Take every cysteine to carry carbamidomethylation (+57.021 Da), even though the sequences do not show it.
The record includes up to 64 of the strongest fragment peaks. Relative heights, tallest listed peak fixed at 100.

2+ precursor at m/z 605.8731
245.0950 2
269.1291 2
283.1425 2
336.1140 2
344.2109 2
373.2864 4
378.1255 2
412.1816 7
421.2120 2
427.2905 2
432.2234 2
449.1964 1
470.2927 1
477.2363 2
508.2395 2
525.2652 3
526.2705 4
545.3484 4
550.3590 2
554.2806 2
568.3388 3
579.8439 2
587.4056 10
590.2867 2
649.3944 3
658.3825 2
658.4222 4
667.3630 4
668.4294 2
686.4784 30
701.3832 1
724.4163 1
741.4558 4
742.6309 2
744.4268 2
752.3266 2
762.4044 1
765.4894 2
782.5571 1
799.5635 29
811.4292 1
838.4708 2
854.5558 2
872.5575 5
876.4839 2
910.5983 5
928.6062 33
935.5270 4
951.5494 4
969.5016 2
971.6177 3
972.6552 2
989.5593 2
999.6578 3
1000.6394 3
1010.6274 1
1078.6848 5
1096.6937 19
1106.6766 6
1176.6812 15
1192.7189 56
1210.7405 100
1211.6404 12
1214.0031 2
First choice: NPAEIVK(hib)ILK (90%)
Precursor error: -1.3 ppm; Share of listed intensity explained: 56%; Bond coverage: 7 of 9; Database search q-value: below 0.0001; Protein match: Calcium-binding protein 39-like (Cab39l, Q9DB16); Species: Mus musculus
Peak assignments: b3 283.1425, b4 412.1816, internal-IVK(hib) 427.2905, b5-NH3 508.2395, b5 525.2652, y4 587.4056, y5 686.4784, y6 799.5635, b7 838.4708, y7-H2O 910.5983, y7 928.6062, b8 951.5494, y9-H2O 1078.6848, y9 1096.6937, prec 1210.7405

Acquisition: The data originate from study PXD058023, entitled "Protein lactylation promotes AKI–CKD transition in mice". Sample species: Mus musculus. The study asks whether protein lactylation drives the transition from acute kidney injury to chronic kidney disease in mice. Severe and moderate ischemic AKI models (35 or 25 min bilateral renal ischemia) were compared, and the lactylome of kidney tissue was profiled over time after injury. Recorded for this sample: material: kidney. Proteins were subjected to digestion with trypsin. Recorded on timsTOF Pro. Where isotope peaks gave a fragment's charge, it was converted to its singly charged m/z.